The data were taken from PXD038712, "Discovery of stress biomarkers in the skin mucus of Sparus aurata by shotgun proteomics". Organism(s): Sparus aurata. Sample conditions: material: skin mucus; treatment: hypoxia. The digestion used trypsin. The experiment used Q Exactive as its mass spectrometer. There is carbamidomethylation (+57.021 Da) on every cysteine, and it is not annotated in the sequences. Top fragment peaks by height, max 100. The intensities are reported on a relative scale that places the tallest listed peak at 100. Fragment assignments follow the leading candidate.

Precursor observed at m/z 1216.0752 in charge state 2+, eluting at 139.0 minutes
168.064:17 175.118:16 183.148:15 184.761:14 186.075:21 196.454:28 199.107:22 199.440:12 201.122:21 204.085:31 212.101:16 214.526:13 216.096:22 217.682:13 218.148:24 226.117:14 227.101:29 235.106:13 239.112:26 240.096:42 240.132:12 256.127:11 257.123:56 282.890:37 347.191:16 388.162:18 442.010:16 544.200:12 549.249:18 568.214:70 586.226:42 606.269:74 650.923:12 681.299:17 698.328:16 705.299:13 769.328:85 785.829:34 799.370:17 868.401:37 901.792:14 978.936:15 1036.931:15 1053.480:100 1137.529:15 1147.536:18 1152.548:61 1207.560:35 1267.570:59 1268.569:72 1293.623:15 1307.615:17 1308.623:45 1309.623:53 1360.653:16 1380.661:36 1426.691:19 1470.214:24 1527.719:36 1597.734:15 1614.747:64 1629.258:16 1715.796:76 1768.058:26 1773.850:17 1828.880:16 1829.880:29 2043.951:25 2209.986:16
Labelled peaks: 1053.480 is y10; 769.328 is y7; 1715.796 is y16; 606.269 is y6; 1268.569 is y12 13C; 1614.747 is y15; 1152.548 is y11; 1267.570 is y12; 257.123 is b2; 586.226 is b5-NH3; 240.096 is b2-NH3; 868.401 is y8; 1380.661 is y13; 1527.719 is y14; 1207.560 is prec-NH3(2+); 1829.880 is y17 13C; 239.112 is b2-H2O; 2043.951 is y19; 218.148 is y2; 216.096 is int NT; 201.122 is y2-NH3; 1147.536 is b10-NH3; 549.249 is y5; 388.162 is b3; 799.370 is b7-H2O; 1828.880 is y17; 698.328 is b6-H2O; 1360.653 is b12-H2O; 347.191 is y3; 1597.734 is y15-NH3; 235.106 is int SF
Ranked matches:
1. QQMNTLTSFIDVGQVYGSDEAK, near certain
Modified residues: none | Chemical formula: C104H163N27O38S | Precursor mass error: -0.6 ppm | Share of listed intensity explained: 60% | Bonds covered: 16 of 21 | Protein: Eosinophil peroxidase-like (LOC115581872, A0A671V1D3) | Residues the ladder does not order: N4-T5, G13-Q14, S18-D19, A21-K22